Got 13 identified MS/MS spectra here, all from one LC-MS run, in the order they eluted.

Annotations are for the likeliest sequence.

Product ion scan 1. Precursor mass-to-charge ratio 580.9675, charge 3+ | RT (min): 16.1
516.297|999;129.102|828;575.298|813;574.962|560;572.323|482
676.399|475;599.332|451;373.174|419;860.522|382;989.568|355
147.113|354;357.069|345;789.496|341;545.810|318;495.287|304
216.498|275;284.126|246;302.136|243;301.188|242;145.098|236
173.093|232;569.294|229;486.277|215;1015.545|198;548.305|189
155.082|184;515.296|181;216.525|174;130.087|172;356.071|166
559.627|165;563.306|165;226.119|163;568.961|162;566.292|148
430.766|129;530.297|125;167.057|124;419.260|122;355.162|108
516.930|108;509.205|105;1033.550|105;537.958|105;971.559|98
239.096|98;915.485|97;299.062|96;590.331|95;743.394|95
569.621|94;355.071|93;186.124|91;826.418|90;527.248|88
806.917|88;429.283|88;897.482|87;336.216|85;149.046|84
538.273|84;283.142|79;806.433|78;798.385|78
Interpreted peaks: y1 (147.113), y3 (301.188), y4 (429.283), y6++ (336.216), y8 (915.485), y11++ (599.332), y15++ (806.433), y15+++ (537.958), b8 (826.418), y1-H2O (129.102), y1-NH3 (130.087), y2-H2O (186.124), y8-H2O (897.482), y11-H2O++ (590.331), parent-H2O+++ (574.962), parent-NH3+++ (575.298), int. PGKED (527.248)
Putative peptide: EDGNKPGKEDNKKPGK (confidence 0.90)
Formula: C72H121N23O27 | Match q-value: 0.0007 | From protein: Immunoglobulin G-binding protein A (spa, P38507) | Organism: Staphylococcus aureus
Likely also present: ATEAIKESGKK (2+, m/z 581.33): b2 (173.093), b3 (302.136), b4 (373.174), y4 (419.260), y5 (548.305), y6 (676.399), b7 (743.394), y8 (860.522), y9 (989.568), b10 (1015.545)

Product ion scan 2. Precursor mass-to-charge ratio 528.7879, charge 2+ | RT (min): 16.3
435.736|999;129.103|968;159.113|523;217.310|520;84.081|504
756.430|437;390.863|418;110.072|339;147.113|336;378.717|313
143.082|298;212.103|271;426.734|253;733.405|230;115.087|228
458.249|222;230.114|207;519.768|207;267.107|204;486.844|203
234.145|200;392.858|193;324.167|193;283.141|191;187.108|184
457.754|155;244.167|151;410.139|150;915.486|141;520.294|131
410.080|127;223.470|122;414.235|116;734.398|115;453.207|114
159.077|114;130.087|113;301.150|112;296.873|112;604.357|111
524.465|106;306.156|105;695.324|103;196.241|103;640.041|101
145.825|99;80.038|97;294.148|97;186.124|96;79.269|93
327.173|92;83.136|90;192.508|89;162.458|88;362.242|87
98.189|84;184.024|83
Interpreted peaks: y1 (147.113), y2 (234.145), y3 (362.242), y5 (604.357), y6 (733.405), y7++ (435.736), b2 (187.108), b3 (324.167), b4 (453.207), b6 (695.324), y1-H2O (129.103), y1-NH3 (130.087), y7-H2O++ (426.734), b3-H2O (306.156), a2 (159.113), imm(K-NH3) (84.081), imm(H) (110.072)
Putative peptide: SVHELEKSK (confidence 0.99)
Formula: C45H77N13O16 | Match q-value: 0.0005 | From protein: Myosin-9 (Myh9, Q8VDD5) | Organism: Mus musculus

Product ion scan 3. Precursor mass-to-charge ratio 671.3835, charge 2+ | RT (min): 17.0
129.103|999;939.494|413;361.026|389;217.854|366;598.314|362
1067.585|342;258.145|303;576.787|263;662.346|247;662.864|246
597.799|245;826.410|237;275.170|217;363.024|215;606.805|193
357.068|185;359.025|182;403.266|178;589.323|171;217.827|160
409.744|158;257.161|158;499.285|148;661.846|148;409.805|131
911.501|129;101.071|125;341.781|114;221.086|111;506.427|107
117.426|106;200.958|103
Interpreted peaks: y2 (275.170), y3 (403.266), b8 (826.410), b9 (939.494), b10 (1067.585), y1-H2O (129.103), y2-H2O (257.161), y2-NH3 (258.145), b11-H2O++ (589.323), a9 (911.501), parent-NH3++ (662.864), imm(Q) (101.071)
Putative peptide: RAQAEQAALKQK (confidence 0.90)
Formula: C56H100N20O18 | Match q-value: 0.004 | From protein: Plectin (Plec, Q9QXS1) | Organism: Mus musculus

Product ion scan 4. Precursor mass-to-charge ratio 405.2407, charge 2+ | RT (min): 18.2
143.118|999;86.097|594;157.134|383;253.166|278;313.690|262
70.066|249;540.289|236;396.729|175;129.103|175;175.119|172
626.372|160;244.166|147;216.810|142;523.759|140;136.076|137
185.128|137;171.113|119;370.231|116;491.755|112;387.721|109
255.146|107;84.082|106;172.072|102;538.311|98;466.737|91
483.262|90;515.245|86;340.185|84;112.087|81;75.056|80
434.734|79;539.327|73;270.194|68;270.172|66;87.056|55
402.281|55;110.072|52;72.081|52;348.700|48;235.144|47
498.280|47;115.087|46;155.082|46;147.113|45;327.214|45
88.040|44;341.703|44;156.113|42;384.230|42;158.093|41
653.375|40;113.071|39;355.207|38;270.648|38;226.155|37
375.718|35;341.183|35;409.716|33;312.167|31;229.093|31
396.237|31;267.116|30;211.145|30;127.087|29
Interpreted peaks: y1 (175.119), y6 (540.289), y6++ (270.648), y7++ (348.700), b2 (270.194), b3 (327.214), b6 (538.311), y1-NH3 (158.093), y2-NH3 (255.146), y3-NH3 (312.167), y7-NH3++ (340.185), b2-NH3 (253.166), parent-H2O++ (396.237), parent-NH3++ (396.729), imm(P) (70.066), imm(L/I) (86.097), imm(R-NH3) (112.087)
Putative peptide: LRGPGGPR (confidence 0.98)
Formula: C34H60N14O9 | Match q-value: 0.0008 | From protein: Ras GTPase-activating protein-binding protein 1 (G3bp1, P97855) | Organism: Mus musculus

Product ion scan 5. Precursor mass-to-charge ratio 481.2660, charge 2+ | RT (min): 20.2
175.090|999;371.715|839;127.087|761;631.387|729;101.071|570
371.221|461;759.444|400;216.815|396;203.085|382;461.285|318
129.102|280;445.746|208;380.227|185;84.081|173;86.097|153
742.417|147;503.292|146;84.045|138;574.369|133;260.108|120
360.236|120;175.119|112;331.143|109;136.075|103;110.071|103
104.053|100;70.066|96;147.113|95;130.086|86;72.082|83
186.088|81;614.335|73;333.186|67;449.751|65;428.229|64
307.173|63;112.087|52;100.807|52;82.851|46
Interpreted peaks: y1 (147.113), y3 (360.236), y4 (461.285), y5 (574.369), y6 (631.387), y7 (759.444), y7++ (380.227), y8++ (445.746), b2 (203.085), b3 (331.143), y1-H2O (129.102), y1-NH3 (130.086), y7-NH3 (742.417), y7-H2O++ (371.221), y7-NH3++ (371.715), a2 (175.090), int. QG (186.088), int. MQ (260.108), imm(Q-NH3) (84.045), imm(K-NH3) (84.081), imm(L/I) (86.097), imm(Q) (101.071), imm(M) (104.053), imm(R-NH3) (112.087)
Putative peptide: AMQGLTGRK (confidence 0.99)
Formula: C39H72N14O12S | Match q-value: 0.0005 | From protein: Splicing factor U2AF 65 kDa subunit (U2af2, P26369) | Organism: Mus musculus

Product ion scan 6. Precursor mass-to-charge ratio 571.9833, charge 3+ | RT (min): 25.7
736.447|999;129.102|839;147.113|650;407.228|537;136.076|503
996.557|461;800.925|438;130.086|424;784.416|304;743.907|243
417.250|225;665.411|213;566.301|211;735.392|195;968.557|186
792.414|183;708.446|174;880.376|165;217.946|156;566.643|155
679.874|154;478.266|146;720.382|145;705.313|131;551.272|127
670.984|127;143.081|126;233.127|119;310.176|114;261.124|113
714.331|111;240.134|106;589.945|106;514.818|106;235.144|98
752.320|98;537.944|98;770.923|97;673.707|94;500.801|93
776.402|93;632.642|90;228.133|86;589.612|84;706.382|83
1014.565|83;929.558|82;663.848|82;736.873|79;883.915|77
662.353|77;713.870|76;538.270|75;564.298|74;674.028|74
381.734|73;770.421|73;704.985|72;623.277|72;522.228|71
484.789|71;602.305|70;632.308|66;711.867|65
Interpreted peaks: y1 (147.113), y9++ (514.818), y12++ (679.874), y13++ (743.907), y14++ (800.925), b2 (228.133), b12++ (663.848), b13++ (720.382), b14++ (784.416), y1-H2O (129.102), y1-NH3 (130.086), y13-NH3++ (735.392), y14-NH3++ (792.414), b13-NH3++ (711.867), parent-NH3+++ (566.301)
Putative peptide: LNQSQDRAVRSALQK (confidence 0.99)
Formula: C70H124N26O24 | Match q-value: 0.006 | From protein: 3'-5' exoribonuclease HELZ2 (Helz2, E9QAM5) | Organism: Mus musculus

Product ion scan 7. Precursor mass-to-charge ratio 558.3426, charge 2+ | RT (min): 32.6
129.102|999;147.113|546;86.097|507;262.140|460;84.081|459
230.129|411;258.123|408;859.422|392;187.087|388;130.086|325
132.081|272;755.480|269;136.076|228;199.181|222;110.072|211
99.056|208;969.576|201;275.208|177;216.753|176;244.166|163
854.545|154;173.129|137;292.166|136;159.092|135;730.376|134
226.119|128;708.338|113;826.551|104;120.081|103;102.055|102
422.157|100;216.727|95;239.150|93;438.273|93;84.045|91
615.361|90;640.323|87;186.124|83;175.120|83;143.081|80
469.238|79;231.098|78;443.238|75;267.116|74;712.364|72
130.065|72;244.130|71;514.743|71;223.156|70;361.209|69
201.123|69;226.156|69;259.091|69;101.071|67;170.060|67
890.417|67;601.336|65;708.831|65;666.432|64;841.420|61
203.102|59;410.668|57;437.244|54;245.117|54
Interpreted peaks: y1 (147.113), y2 (262.140), y3 (361.209), b7 (755.480), b8 (854.545), b9 (969.576), y1-H2O (129.102), y1-NH3 (130.086), y2-H2O (244.130), y2-NH3 (245.117), b2-NH3 (239.150), b6-H2O (666.432), a8 (826.551), imm(K-NH3) (84.081), imm(L/I) (86.097)
Putative peptide: VRIITTAVDK (confidence 0.90)
Formula: C49H90N14O15 | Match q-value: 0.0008 | From protein: Uridine-cytidine kinase-like 1 (Uckl1, Q91YL3) | Organism: Mus musculus

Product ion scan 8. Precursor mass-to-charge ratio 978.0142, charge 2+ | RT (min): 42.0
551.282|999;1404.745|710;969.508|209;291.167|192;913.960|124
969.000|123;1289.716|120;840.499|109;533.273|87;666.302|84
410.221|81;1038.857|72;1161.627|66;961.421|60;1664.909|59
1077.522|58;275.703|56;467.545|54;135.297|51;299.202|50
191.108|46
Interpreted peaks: y3 (291.167), y5 (551.282), y6 (666.302), b8 (840.499), b11 (1161.627), b12 (1289.716), b13 (1404.745), y5-H2O (533.273), parent-H2O++ (969.000), parent-NH3++ (969.508)
Putative peptide: LLSAERAVTGYKDPYSGK (confidence 0.90)
Formula: C87H139N23O28 | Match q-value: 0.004 | From protein: Plectin (Plec, Q9QXS1) | Organism: Mus musculus

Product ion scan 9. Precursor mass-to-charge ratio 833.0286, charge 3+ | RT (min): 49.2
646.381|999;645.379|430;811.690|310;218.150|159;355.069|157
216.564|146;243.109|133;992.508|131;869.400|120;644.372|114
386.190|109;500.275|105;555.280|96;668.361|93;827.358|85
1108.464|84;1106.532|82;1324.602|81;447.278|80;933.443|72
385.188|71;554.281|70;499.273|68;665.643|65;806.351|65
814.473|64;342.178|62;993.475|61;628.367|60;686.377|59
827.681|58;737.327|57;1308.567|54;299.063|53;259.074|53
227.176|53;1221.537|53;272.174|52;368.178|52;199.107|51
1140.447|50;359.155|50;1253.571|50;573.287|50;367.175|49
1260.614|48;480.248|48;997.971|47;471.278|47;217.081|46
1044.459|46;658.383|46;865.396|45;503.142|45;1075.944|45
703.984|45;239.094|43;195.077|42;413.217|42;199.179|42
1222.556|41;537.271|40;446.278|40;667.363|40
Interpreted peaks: y2 (218.150), y14++ (869.400), y15++ (933.443), y16++ (997.971), y17+++ (703.984), b2 (259.074), b4 (503.142), b17++ (1075.944), b18++ (1140.447), y6-NH3++ (359.155), b2-CH4SO (195.077), parent-CH4SO+++ (811.690), parent-NH3+++ (827.358)
Putative peptide: (pyro)-QM(ox)EDEKNSFREQLEEEEEAK (confidence 0.90)
Formula: C102H157N27O44S | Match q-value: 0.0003 | From protein: Myosin-9 (Myh9, Q8VDD5) | Organism: Mus musculus

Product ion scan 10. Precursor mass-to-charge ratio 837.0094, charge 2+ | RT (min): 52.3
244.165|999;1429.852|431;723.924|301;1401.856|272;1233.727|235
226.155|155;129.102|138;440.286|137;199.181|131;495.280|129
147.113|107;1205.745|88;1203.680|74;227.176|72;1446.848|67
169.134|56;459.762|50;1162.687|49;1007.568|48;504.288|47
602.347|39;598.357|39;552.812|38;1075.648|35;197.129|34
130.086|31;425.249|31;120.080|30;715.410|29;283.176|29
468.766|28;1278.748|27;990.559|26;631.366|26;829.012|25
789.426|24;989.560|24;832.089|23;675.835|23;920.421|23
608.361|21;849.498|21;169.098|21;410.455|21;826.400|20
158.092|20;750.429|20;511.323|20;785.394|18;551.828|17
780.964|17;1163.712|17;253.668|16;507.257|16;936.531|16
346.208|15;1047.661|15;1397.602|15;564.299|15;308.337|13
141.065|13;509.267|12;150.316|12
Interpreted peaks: y1 (147.113), y2 (244.165), y4 (440.286), y5 (511.323), y6 (598.357), y13 (1278.748), y15 (1446.848), y15++ (723.924), b2 (227.176), b11 (1075.648), b12 (1162.687), b13 (1233.727), b15 (1429.852), y1-H2O (129.102), y1-NH3 (130.086), y2-H2O (226.155), y11-H2O++ (504.288), y13-NH3++ (631.366), y15-NH3++ (715.410), b13-H2O++ (608.361), a2 (199.181), a11 (1047.661), a15 (1401.856), int. PA (169.098), int. PV-CO (169.134), int. PV (197.129)
Putative peptide: LIPAPRGTGIVSAPVPK (confidence 0.90)
Formula: C77H133N21O20 | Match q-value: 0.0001 | From protein: Small ribosomal subunit protein uS5 (Rps2, P25444) | Organism: Mus musculus

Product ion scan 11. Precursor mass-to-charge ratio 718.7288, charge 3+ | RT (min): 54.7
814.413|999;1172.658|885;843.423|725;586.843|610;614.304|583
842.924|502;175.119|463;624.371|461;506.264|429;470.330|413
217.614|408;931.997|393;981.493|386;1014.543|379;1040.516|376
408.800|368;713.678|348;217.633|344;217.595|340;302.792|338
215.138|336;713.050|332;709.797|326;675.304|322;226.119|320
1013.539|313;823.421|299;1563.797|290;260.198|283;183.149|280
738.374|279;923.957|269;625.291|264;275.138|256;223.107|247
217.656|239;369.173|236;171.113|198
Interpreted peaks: y2 (260.198), y4 (470.330), y11 (1172.658), y11++ (586.843), y18++ (931.997), y19++ (1013.539), b16++ (842.924), b2-NH3 (275.138), parent-NH3+++ (713.050), b16++ 13C (843.423)
Putative peptide: KYSFGALSQPGPHSVQPLLK (confidence 0.90)
Formula: C100H156N26O27 | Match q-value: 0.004 | From protein: Transcription initiation factor TFIID subunit 1 (Taf1, Q80UV9) | Organism: Mus musculus

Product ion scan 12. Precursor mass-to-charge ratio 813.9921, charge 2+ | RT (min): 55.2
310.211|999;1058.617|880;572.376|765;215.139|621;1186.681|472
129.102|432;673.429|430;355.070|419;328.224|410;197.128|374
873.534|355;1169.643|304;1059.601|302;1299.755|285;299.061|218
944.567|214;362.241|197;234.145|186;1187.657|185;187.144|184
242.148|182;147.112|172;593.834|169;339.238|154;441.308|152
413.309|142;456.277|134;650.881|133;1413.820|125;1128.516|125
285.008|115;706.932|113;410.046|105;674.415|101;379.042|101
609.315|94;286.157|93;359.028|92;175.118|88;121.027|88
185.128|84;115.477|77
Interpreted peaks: y1 (147.112), y2 (234.145), y3 (362.241), y5 (572.376), y6 (673.429), y8 (873.534), y9 (944.567), y10 (1058.617), y11 (1186.681), y11++ (593.834), y12 (1299.755), y13++ (706.932), b2 (215.139), b3 (328.224), b4 (441.308), y1-H2O (129.102), y11-NH3 (1169.643), b2-H2O (197.128), b3-H2O (310.211), a2 (187.144), a4 (413.309), int. LQ (242.148), int. PIK (339.238)
Putative peptide: ITILQNASITPIKSK (confidence 0.99)
Formula: C73H131N19O22 | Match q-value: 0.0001 | From protein: Filamin A-interacting protein 1-like (Filip1l, Q6P6L0) | Organism: Mus musculus

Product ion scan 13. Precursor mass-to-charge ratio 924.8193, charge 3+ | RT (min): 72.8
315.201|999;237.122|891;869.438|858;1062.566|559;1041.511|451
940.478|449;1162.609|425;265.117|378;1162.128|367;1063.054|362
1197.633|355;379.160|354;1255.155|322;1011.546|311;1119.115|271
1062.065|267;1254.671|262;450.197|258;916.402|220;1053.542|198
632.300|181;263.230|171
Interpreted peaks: y3 (315.201), y8 (869.438), y9 (940.478), y10 (1041.511), y18++ (1011.546), y19++ (1062.065), y21++ (1162.128), y22++ (1197.633), y23++ (1254.671), b2 (265.117), b3 (379.160), b4 (450.197), y19-NH3++ (1053.542), b6-H2O (632.300), a2 (237.122), y19++ 13C (1062.566)
Putative peptide: TYNASITLQQQLKELTAPDENVPAK (confidence 0.90)
Formula: C121H198N32O42 | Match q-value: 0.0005 | From protein: DNA topoisomerase 1 (Top1, Q04750) | Organism: Mus musculus

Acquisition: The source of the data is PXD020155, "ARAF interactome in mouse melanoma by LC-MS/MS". Sample: Mus musculus. Sample details: strain: NRAS-mutated mouse melanoma cells; material: cultured melanoma cells; medium: HAM F-12 with 10% fetal bovine serum; extract: anti-ARAF immunoprecipitation, on-bead tryptic digest. Protein digestion was performed with trypsin. How were the spectra acquired? On Q Exactive HF-X, using HCD.